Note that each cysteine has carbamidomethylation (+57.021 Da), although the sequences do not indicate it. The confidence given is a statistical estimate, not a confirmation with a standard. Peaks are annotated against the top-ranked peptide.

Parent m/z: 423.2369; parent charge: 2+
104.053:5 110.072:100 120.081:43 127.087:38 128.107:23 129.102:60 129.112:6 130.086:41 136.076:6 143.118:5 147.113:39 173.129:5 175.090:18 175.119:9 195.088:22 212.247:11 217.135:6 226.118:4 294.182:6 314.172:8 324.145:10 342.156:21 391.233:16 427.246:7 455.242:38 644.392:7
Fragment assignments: 147.113 is y1; 294.182 is y2; 391.233 is y3; 195.088 is b2; 342.156 is b3; 455.242 is b4; 129.102 is y1-H2O; 130.086 is y1-NH3; 324.145 is b3-H2O; 427.246 is a4; 110.072 is imm(H); 120.081 is imm(F)
Likeliest peptide: HGFLPFK, 99%
PTMs: none; Formula: C43H60N10O8; Monoisotopic mass: 844.4596 Da; Bond coverage: 5 of 6; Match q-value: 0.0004; Species: Cupriavidus necator

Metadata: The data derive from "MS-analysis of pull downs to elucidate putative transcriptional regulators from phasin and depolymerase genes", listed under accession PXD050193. The origin of the sample is Cupriavidus necator H16. Sample conditions: strain: Re2058/pCB113 (derived from H16); material: promoter pull-down eluate from crude protein extract; medium: mineral salts medium with canola oil and urea; treatment: promoter DNA pull-down. Protease used: trypsin. Instrument used: Q Exactive HF. Note that fragments of known charge are reported as if singly charged.